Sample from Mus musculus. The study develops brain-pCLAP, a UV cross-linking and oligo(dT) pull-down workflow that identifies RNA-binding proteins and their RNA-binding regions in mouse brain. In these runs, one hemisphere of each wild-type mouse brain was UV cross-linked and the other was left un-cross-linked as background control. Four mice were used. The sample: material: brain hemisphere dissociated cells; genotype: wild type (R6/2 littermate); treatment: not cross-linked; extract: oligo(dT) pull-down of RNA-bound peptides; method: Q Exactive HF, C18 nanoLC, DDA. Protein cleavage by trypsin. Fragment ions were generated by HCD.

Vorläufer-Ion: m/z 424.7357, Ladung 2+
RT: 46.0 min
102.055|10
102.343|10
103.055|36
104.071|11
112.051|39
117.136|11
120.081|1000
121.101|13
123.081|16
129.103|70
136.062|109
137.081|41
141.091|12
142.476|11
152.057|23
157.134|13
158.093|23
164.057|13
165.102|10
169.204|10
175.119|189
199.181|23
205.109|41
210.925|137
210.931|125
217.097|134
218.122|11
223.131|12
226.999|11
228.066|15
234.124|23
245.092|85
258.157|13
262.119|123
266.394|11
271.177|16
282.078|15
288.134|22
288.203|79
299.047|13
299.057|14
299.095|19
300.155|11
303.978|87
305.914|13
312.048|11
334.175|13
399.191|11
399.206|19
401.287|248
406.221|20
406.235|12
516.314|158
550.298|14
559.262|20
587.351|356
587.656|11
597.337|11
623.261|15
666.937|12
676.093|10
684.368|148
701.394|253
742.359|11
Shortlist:
  FNADLLR	secure, 99%
Elemental formula: C38H61N11O11 | Monoisotopic mass: 847.4552 Da | Explained intensity: 67% | From protein: BMP/retinoic acid-inducible neural-specific protein 1 (Brinp1, Q920P3) | Precursor neutral mass: 847.457 Da
Peak assignments: 120.081 immonium F | 587.351 y5 | 701.394 y6 | 401.287 y3 | 175.119 y1 | 516.314 y4 | 684.368 y6-17 | 262.119 b2 | 245.092 b2-17 | 288.203 y2 | 158.093 y1-17 | 234.124 a2 | 271.177 y2-17 | 300.155 int. ADL